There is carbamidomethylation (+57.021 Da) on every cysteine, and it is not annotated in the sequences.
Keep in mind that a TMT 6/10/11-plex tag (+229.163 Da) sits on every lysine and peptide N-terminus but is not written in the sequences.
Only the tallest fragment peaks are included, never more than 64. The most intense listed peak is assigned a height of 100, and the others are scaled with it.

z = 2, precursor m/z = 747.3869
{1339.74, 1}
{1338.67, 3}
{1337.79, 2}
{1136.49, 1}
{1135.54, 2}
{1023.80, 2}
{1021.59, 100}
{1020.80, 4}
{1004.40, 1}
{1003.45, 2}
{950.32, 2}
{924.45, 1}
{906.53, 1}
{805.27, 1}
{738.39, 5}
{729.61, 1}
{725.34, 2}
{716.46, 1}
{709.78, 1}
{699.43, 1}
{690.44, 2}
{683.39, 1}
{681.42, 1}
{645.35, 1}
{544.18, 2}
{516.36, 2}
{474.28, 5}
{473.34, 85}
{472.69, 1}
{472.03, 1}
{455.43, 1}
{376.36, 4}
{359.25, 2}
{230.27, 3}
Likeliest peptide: EGQTCTDPK
Assignment confidence: 99%
Modifications: only the fixed ones | Elemental formula: C56[13C]8H106N14[15N]2O22S | Theoretical neutral mass: 1492.7597 Da | Precursor mass error: -0.3 ppm | Explained intensity: 83% | Protein's organism: Paratrimastix pyriformis | Observed mass: 1492.759 Da | Residues whose order the peaks leave open: G2-Q3, C5-D7
Fragment ions:
y1: 376.36
y2: 473.34
y6: 950.32
y8: 1135.54
b4: 645.35
b7: 1021.59
prec-H2O++: 738.39
y2 iso1: 474.28
y8 iso1: 1136.49

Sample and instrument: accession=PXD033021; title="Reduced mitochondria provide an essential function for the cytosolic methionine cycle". In terms of species, the sample is from Paratrimastix pyriformis. Sample conditions: material: cells; tmt channels: differential centrifugation subcellular fractions (LOPIT). Cleaved with trypsin. MS2 spectra: CID, acquired on Orbitrap Fusion. The fragment scans are low resolution (about ±0.5 m/z).